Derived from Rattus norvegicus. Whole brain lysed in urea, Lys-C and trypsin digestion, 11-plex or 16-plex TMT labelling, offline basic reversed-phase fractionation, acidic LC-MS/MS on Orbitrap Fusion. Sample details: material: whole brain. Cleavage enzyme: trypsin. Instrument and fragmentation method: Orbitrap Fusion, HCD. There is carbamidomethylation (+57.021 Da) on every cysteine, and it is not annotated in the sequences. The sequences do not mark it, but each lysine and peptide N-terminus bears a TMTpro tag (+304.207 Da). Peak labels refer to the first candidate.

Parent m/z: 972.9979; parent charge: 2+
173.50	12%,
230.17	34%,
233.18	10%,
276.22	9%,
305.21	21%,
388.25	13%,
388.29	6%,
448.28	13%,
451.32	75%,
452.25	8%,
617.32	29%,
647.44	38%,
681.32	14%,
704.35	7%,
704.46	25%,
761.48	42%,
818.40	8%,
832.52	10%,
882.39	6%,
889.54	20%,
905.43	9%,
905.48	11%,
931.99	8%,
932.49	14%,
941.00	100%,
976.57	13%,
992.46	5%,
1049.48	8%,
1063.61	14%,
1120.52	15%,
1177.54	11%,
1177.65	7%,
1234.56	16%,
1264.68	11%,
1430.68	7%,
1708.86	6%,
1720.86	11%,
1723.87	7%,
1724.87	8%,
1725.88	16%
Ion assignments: y1 (451.32) | y3 (647.44) | y4 (704.46) | y5 (761.48) | y6 (832.52) | y7 (889.54) | y8 (976.57) | y9 (1063.61) | y10 (1177.65) | y11 (1264.68) | b1 (452.25) | b3 (681.32) | b5 (882.39) | b3-CH4SO (617.32) | b4-CH4SO (704.35) | b5-CH4SO (818.40) | b6-CH4SO (905.43) | b7-CH4SO (992.46) | b8-CH4SO (1049.48) | b9-CH4SO (1120.52) | b10-CH4SO (1177.54) | b11-CH4SO (1234.56) | b13-CH4SO (1430.68) | precursor-CH4SO^2 (941.00) | cleaved tag (305.21)
Potential peptides:
1. M[Oxidation]NDSNSSGAGGPVK | 99%
Explained intensity: 75% | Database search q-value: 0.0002 | Source protein: Ras-related protein Rab-8B (Rab8b, P70550) | Residues: 177-190 | Precursor neutral mass: 1943.981 Da | Residues the ladder does not order: N2-D3, P12-V13